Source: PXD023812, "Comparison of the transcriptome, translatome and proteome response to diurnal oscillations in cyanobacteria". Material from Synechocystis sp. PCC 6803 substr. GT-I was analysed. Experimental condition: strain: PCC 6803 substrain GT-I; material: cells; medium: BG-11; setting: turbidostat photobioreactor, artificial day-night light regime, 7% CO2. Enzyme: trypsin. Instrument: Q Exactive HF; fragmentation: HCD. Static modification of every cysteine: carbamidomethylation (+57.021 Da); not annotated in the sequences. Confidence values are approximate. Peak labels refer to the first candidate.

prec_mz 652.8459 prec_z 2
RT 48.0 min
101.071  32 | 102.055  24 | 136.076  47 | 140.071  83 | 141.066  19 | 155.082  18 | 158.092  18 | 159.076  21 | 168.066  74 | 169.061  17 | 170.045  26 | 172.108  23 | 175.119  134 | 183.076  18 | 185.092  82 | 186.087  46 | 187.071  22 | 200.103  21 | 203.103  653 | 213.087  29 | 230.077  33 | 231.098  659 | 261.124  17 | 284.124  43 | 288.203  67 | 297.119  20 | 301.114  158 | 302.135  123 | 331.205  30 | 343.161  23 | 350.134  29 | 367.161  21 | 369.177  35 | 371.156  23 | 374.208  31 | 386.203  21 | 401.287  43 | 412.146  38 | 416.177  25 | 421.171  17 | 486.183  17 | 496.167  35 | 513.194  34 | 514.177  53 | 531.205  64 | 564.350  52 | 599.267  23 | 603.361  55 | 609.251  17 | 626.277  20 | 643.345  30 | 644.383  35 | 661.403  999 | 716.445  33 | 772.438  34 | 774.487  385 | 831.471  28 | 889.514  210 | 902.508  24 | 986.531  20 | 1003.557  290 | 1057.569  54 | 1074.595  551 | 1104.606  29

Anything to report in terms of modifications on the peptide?
Negative.

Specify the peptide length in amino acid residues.
Length: 11 residues.

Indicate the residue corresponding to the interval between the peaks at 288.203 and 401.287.
The gap equals 113.084 and corresponds to leucine or isoleucine (L/I), which has a residue mass of 113.084.

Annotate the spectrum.
175.119: y1
288.203: y2
401.287: y3
564.350: y4
661.403: y5
331.205: y5++
774.487: y6
889.514: y7
1003.557: y8
1074.595: y9
231.098: b2
302.135: b3
416.177: b4
531.205: b5
158.092: y1-NH3
644.383: y5-NH3
986.531: y8-NH3
1057.569: y9-NH3
213.087: b2-H2O
284.124: b3-H2O
513.194: b5-H2O
514.177: b5-NH3
626.277: b6-H2O
203.103: a2
186.087: internal AN
230.077: internal ND
261.124: internal PY
301.114: internal AND
343.161: internal NDL
374.208: internal LPY
102.055: immonium E
136.076: immonium Y

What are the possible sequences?
TEANDLPYLLR - 99%

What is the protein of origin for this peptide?
Uroporphyrinogen decarboxylase (hemE, P54224), residues 2 to 12.